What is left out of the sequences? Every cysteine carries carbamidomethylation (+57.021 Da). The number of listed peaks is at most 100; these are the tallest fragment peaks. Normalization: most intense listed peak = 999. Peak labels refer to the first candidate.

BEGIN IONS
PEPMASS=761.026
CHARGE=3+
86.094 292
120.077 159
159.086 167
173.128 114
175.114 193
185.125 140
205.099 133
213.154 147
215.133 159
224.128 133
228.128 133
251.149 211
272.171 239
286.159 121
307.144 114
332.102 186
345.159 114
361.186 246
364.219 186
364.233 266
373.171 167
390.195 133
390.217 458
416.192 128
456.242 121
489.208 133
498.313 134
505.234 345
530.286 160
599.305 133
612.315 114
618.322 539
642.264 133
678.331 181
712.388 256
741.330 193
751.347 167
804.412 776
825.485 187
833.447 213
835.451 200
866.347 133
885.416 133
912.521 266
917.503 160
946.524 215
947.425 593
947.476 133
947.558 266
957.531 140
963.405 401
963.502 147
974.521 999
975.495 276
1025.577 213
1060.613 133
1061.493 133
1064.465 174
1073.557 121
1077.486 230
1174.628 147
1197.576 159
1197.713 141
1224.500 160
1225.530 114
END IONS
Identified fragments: {"390.22": "y4", "505.23": "y5 +D", "618.32": "y6 +I", "804.41": "y7 +W", "974.52": "y9 +GL", "1073.56": "y10 +V", "1174.63": "y11 +T", "947.43": "b10", "741.33": "b8-H2O", "373.17": "int DSGL", "86.09": "L/I immonium"}
Candidate sequences:
1. VASEDSGLSTCTVGLWIDAGSR	0.90
Chemical formula: C95H153N27O36S
Theoretical neutral mass: 2280.0692 Da
Matched intensity: 33%
Bonds covered: 8 of 21
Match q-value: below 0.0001
Protein: Mitochondrial-processing peptidase subunit beta (PMPCB, O75439)
Position in protein: 69-90

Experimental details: Taxon: Homo sapiens. Deep single-shot proteome profiling of a human induced pluripotent stem cell line using a two-meter monolithic silica C18 capillary column without prefractionation. There are no experimental groups; runs appear to be repeated analyses of three samples. Sample details: strain: 585A1 induced pluripotent stem cell line; material: cells. The protease used was trypsin. The instrument was TripleTOF 5600.